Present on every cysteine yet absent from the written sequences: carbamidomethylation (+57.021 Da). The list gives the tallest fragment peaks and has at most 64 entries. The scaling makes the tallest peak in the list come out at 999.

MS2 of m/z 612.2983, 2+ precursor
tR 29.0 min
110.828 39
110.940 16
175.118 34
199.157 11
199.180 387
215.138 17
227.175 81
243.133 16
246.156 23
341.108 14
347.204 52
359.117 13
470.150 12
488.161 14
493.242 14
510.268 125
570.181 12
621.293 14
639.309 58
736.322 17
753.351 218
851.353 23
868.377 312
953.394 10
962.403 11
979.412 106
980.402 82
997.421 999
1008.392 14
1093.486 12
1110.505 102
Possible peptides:
  LIEDNEYTAR: high
  IIEDNEYTAR: very low
Theoretical neutral mass: 1222.5830 Da
Error: -0.8 ppm
Matched intensity: 96%
Precursor neutral mass: 1222.582 Da
Assigned peaks for the first candidate: {"y1": 175.12, "y2": 246.16, "y3": 347.20, "y4": 510.27, "y5": 639.31, "y6": 753.35, "y7": 868.38, "y8": 997.42, "y9": 1110.51, "b2": 227.18, "y4-NH3": 493.24, "y5-H2O": 621.29, "y6-NH3": 736.32, "y7-NH3": 851.35, "y8-H2O": 979.41, "y8-NH3": 980.40, "y9-NH3": 1093.49, "a2": 199.18, "int. IE-CO": 215.14, "int. IE": 243.13, "int. EDN-H2O": 341.11, "int. EDN": 359.12, "int. EDNE": 488.16}

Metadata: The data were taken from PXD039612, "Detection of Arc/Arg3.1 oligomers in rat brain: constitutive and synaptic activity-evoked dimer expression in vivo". The sample was obtained from Rattus norvegicus. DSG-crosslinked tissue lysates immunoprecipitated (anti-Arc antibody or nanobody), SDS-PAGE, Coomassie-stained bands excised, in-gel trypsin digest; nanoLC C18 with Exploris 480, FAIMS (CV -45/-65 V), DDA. Digestion was done with trypsin. The mass spectrometer used was Orbitrap Exploris 480, with HCD as the fragmentation method.